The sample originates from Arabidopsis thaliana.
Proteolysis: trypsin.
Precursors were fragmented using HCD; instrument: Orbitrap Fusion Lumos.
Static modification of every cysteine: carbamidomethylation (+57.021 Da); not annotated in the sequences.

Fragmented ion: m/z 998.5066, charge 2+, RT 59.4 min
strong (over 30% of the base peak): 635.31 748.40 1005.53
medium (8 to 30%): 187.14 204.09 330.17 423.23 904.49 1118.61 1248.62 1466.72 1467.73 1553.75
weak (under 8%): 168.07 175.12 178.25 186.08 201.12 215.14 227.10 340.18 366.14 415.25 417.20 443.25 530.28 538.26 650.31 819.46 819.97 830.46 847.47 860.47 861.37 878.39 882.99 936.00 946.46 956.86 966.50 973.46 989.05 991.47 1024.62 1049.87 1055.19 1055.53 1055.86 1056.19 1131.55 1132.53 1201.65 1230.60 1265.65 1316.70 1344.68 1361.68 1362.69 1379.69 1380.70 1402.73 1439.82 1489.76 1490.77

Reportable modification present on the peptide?
Affirmative: oxidation on M8.

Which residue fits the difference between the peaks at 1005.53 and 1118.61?
The observed gap, 113.08, agrees with the residue mass of leucine or isoleucine (L/I), 113.08.

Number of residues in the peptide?
Residues: 18.

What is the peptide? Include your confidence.
TLDLSSNM[+15.9949]LTGVIPDTFR, almost certain

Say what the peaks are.
y5 = 635.31; y6 = 748.40; y9 = 1005.53; y8 = 904.49; b3 = 330.17; y10 = 1118.61; y3 = 423.23; y14 = 1553.75; y13 isotope = 1467.73; y13 = 1466.72; a2 = 187.14; b12 = 1248.62; b8 = 878.39; b2 = 215.14; y11 = 1265.65; y12 isotope = 1380.70; y14-CH4SO isotope = 1490.77; y12 = 1379.69; y13-CH4SO = 1402.73; b12-H2O = 1230.60; y14-CH4SO = 1489.76; b4 = 443.25; b13 isotope = 1362.69; y11-CH4SO = 1201.65; b13-NH3 = 1344.68; y7 = 847.47; y4 = 538.26; b9 = 991.47; b13 = 1361.68; y1 = 175.12; a4 = 415.25; internal-LS = 201.12; b11-NH3 = 1132.53; b9-H2O = 973.46; b5 = 530.28; p-CH4SO++ = 966.50; b8-NH3 = 861.37

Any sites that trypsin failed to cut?
None.

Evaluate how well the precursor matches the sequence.
Computed m/z 998.5064, giving +0.2 ppm error.

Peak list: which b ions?
b2, b3, b4, b5, b8, b9, b12 and b13.